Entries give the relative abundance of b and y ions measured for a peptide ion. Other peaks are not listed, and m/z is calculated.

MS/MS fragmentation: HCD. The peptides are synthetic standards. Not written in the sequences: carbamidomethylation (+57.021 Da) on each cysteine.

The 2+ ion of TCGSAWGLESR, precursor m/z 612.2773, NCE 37
175.119 | 19% y(1)
262.086 | 27% b(2)
262.151 | 35% y(2)
319.107 | 6% b(3)
391.194 | 10% y(3)
504.278 | 7% y(4)
561.299 | 57% y(5)
747.378 | 53% y(6)
818.416 | 30% y(7)
905.448 | 26% y(8)
962.469 | 100% y(9)
1122.500 | 5% y(10)

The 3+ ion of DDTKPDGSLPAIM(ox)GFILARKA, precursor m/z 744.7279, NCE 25
218.150 | 2% y(2)
231.061 | 2% b(2)
332.109 | 6% b(3)
336.232 | 2% y(6)²⁺
374.251 | 2% y(3)
409.766 | 1% y(7)²⁺
438.277 | 2% y(8)²⁺
445.288 | 6% y(4)
460.204 | 4% b(4)
465.214 | 1% b(9)²⁺
511.794 | 10% y(9)²⁺
513.741 | 2% b(10)²⁺
549.259 | 6% b(11)²⁺
558.372 | 10% y(5)
568.336 | 9% y(10)²⁺
605.801 | 3% b(12)²⁺
652.381 | 23% y(12)²⁺
671.456 | 11% y(6)
672.284 | 2% b(6)
679.319 | 4% b(13)²⁺
707.830 | 2% b(14)²⁺
708.923 | 1% y(13)²⁺
780.950 | 9% y(15)²⁺
816.337 | 2% b(8)
818.525 | 3% y(7)
838.464 | 3% y(16)²⁺
875.546 | 13% y(8)
886.990 | 100% y(17)²⁺
929.421 | 12% b(9)
951.037 | 2% y(18)²⁺
1008.017 | 1% b(19)²⁺
1022.582 | 10% y(9)
1097.511 | 7% b(11)
1210.595 | 2% b(12)
1303.755 | 2% y(12)

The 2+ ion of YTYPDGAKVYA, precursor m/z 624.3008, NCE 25
253.118 | 10% y(2)
265.118 | 24% b(2)
352.187 | 1% y(3)
410.714 | 24% y(8)²⁺
428.182 | 5% b(3)
480.282 | 3% y(4)
492.245 | 57% y(9)²⁺
498.245 | 2% b(9)²⁺
579.777 | 3% b(10)²⁺
608.340 | 5% y(6)
723.367 | 6% y(7)
768.320 | 1% b(7)
820.420 | 100% y(8)
896.415 | 2% b(8)
983.483 | 25% y(9)
995.483 | 13% b(9)
1084.531 | 5% y(10)
1158.547 | 1% b(10)

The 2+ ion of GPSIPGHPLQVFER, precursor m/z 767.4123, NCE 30
155.081 | 7% b(2)
175.119 | 6% y(1)
242.114 | 31% b(3)
355.198 | 5% b(4)
444.751 | 2% y(7)²⁺
451.230 | 4% y(3)
513.280 | 8% y(8)²⁺
541.791 | 2% y(9)²⁺
550.298 | 2% y(4)
590.317 | 77% y(10)²⁺
646.331 | 8% b(7)
646.859 | 7% y(11)²⁺
678.357 | 3% y(5)
690.375 | 3% y(12)²⁺
791.441 | 2% y(6)
888.494 | 58% y(7)
1025.553 | 4% y(8)
1082.574 | 9% y(9)
1179.627 | 100% y(10)
1292.711 | 2% y(11)
1379.743 | 2% y(12)

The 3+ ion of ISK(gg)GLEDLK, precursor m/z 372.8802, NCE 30
147.113 | 51% y(1)
201.123 | 19% b(2)
260.197 | 93% y(2)
375.224 | 19% y(3)
443.261 | 5% b(3)
458.759 | 4% y(7)²⁺
500.283 | 11% b(4)
502.275 | 6% y(8)²⁺
504.266 | 28% y(4)
617.350 | 10% y(5)
674.372 | 100% y(6)

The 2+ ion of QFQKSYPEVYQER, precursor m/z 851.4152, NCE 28
175.119 | 9% y(1)
276.134 | 16% b(2)
304.162 | 2% y(2)
404.193 | 16% b(3)
432.220 | 5% y(3)
532.288 | 2% b(4)
595.283 | 16% y(4)
649.822 | 13% y(10)²⁺
694.352 | 11% y(5)
713.852 | 15% y(11)²⁺
764.359 | 7% b(12)²⁺
782.383 | 11% b(6)
787.386 | 13% y(12)²⁺
823.394 | 2% y(6)
920.447 | 100% y(7)
1083.510 | 40% y(8)
1170.543 | 76% y(9)
1298.638 | 27% y(10)
1426.696 | 9% y(11)

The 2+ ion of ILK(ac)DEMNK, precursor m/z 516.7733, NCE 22
147.113 | 6% y(1)
227.175 | 37% b(2)
261.156 | 5% y(2)
392.196 | 4% y(3)
397.281 | 18% b(3)
403.689 | 18% y(6)²⁺
460.231 | 35% y(7)²⁺
512.308 | 5% b(4)
521.239 | 5% y(4)
636.266 | 30% y(5)
641.350 | 3% b(5)
772.391 | 3% b(6)
806.371 | 100% y(6)
886.434 | 3% b(7)
919.455 | 23% y(7)

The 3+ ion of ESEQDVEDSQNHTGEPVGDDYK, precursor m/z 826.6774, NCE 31
147.113 | 27% y(1)
217.082 | 23% b(2)
310.176 | 97% y(2)
346.124 | 3% b(3)
397.190 | 4% y(7)²⁺
425.203 | 30% y(3)
474.183 | 3% b(4)
540.230 | 10% y(4)
589.210 | 10% b(5)
597.251 | 58% y(5)
609.275 | 8% y(11)²⁺
666.297 | 7% y(12)²⁺
696.320 | 6% y(6)
730.326 | 3% y(13)²⁺
773.842 | 40% y(14)²⁺
793.373 | 100% y(7)
831.356 | 36% y(15)²⁺
895.877 | 47% y(16)²⁺
922.415 | 5% y(8)
945.411 | 28% y(17)²⁺
979.437 | 34% y(9)
1002.924 | 37% y(18)²⁺
1027.415 | 4% b(19)²⁺
1066.954 | 5% y(19)²⁺
1080.484 | 41% y(10)
1131.475 | 4% y(20)²⁺
1217.543 | 17% y(11)
1331.586 | 9% y(12)
1546.677 | 4% y(14)

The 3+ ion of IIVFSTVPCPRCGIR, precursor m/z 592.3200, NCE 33
175.119 | 7% y(1)
227.175 | 32% b(2)
326.244 | 5% b(3)
508.250 | 14% y(8)²⁺
557.784 | 5% y(9)²⁺
608.308 | 13% y(10)²⁺
651.824 | 44% y(11)²⁺
725.358 | 72% y(12)²⁺
758.409 | 1% y(6)
774.892 | 100% y(13)²⁺
831.434 | 8% y(14)²⁺
1015.492 | 4% y(8)

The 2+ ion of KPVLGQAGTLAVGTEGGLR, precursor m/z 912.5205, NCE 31
175.119 | 27% y(1)
226.155 | 27% b(2)
325.223 | 47% b(3)
402.246 | 33% y(4)
438.307 | 53% b(4)
495.329 | 13% b(5)
623.388 | 27% b(6)
689.358 | 40% y(7)
694.425 | 27% b(7)
788.426 | 27% y(8)
848.473 | 33% y(18)²⁺
859.463 | 40% y(9)
965.578 | 7% b(10)
972.547 | 20% y(10)
1073.595 | 20% y(11)
1130.616 | 67% y(12)
1135.683 | 7% b(12)
1201.654 | 73% y(13)
1329.712 | 27% y(14)
1386.734 | 100% y(15)
1499.818 | 67% y(16)
1598.886 | 27% y(17)
1695.939 | 13% y(18)

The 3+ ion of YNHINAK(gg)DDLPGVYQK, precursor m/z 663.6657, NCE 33
147.113 | 8% y(1)
275.171 | 9% y(2)
278.114 | 4% b(2)
346.192 | 26% y(6)²⁺
402.734 | 1% y(7)²⁺
415.172 | 30% b(3)
438.235 | 24% y(3)
478.241 | 2% b(7)²⁺
528.257 | 15% b(4)
535.754 | 2% b(8)²⁺
537.303 | 5% y(4)
593.268 | 4% b(9)²⁺
594.325 | 16% y(5)
642.299 | 10% b(5)
649.810 | 2% b(10)²⁺
674.349 | 6% y(11)²⁺
691.377 | 100% y(6)
713.337 | 20% b(6)
731.370 | 4% y(12)²⁺
776.381 | 1% b(13)²⁺
804.461 | 9% y(7)
856.442 | 2% y(14)²⁺
919.488 | 5% y(8)
955.474 | 3% b(7)
1034.515 | 10% y(9)
1070.501 | 3% b(8)
1185.528 | 4% b(9)
1298.612 | 3% b(10)

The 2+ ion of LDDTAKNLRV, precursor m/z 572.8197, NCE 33
118.086 | 1% y(1)
229.118 | 34% b(2)
274.187 | 9% y(2)
315.208 | 10% y(5)²⁺
344.145 | 32% b(3)
350.727 | 12% y(6)²⁺
387.271 | 15% y(3)
401.251 | 43% y(7)²⁺
445.193 | 13% b(4)
458.764 | 81% y(8)²⁺
501.314 | 65% y(4)
514.280 | 23% b(9)²⁺
516.278 | 100% y(9)²⁺
629.409 | 83% y(5)
644.325 | 1% b(6)
700.446 | 81% y(6)
758.368 | 4% b(7)
801.494 | 46% y(7)
871.452 | 2% b(8)
916.521 | 57% y(8)
1031.548 | 40% y(9)

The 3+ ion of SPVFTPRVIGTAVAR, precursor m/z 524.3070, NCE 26
185.092 | 14% b(2)
284.160 | 11% b(3)
431.229 | 3% b(4)
499.295 | 1% b(9)²⁺
520.322 | 17% y(10)²⁺
532.277 | 1% b(5)
570.846 | 31% y(11)²⁺
574.331 | 4% y(6)
644.380 | 100% y(12)²⁺
693.914 | 61% y(13)²⁺
698.901 | 1% b(14)²⁺
742.441 | 4% y(14)²⁺

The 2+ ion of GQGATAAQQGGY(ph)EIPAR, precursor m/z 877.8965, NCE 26
175.119 | 6% y(1)
186.087 | 5% b(2)
243.109 | 6% b(3)
246.156 | 2% y(2)
314.146 | 7% b(4)
343.209 | 100% y(3)
415.194 | 6% b(5)
456.293 | 9% y(4)
486.231 | 9% b(6)
557.268 | 9% b(7)
585.336 | 6% y(5)
599.766 | 2% y(10)²⁺
635.285 | 3% y(11)²⁺
670.803 | 2% y(12)²⁺
685.326 | 12% b(8)
721.327 | 12% y(13)²⁺
756.846 | 3% y(14)²⁺
785.357 | 16% y(15)²⁺
813.385 | 14% b(9)
828.365 | 4% y(6)
849.386 | 2% y(16)²⁺
870.406 | 3% b(10)
885.387 | 11% y(7)
942.408 | 57% y(8)
1070.467 | 8% y(9)
1170.458 | 3% b(12)
1198.525 | 9% y(10)
1269.562 | 35% y(11)
1299.500 | 5% b(13)
1340.599 | 20% y(12)
1412.584 | 26% b(14)
1441.647 | 13% y(13)
1580.674 | 1% b(16)